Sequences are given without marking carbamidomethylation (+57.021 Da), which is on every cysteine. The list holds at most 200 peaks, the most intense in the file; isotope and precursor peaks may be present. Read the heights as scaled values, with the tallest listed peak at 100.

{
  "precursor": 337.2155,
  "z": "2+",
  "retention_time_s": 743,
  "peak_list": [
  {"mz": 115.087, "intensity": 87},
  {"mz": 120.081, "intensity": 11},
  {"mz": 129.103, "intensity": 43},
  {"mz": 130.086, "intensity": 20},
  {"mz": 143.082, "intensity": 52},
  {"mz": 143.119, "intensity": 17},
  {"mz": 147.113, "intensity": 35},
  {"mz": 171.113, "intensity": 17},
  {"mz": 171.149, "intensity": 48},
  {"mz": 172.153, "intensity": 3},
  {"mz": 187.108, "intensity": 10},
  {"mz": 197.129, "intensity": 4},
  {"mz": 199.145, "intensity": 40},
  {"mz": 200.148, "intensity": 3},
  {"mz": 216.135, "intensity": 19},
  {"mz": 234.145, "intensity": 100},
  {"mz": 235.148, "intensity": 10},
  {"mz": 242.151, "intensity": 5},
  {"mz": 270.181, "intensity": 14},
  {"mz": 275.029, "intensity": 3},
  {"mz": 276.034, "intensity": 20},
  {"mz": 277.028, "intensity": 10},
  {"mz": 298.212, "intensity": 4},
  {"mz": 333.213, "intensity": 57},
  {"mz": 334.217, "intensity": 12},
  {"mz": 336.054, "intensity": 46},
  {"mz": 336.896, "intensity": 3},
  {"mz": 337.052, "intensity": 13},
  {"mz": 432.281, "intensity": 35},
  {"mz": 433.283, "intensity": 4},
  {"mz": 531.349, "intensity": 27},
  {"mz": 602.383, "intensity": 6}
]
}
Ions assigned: a2 115.087, y1-H2O 129.103, y1-NH3 130.086, b2 143.082, AV-CO internal 143.119, y1 147.113, AV internal 171.113, VV-CO internal 171.149, VV-CO internal isotope 172.153, VS internal 187.108, VV internal 199.145, VV internal isotope 200.148, y2-H2O 216.135, y2 234.145, y2 isotope 235.148, b3 242.151, AVV internal 270.181, VVV internal 298.212, y3 333.213, y3 isotope 334.217, y4 432.281, y4 isotope 433.283, y5 531.349, y6 602.383
Potential peptides: {"AAVVVSK": "99%"}
Mods: none; Chemical formula: C30H56N8O9; Theoretical neutral mass: 672.4170 Da; Protein: Nucleolar and coiled-body phosphoprotein 1 (NOLC1, Q14978); Position in protein: 573-579; Species: Homo sapiens

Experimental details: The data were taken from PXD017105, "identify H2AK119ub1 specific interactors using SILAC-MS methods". Organism(s): Homo sapiens. Sample conditions: strain: HEK293T; material: nuclear extract pull-down; extract: mononucleosome pull-down, in-gel digest; bait: H2AK119ub1 mononucleosome and unmodified H2A mononucleosome mixed. Proteins were digested with trypsin. MS instrument: Q Exactive | fragmentation: HCD.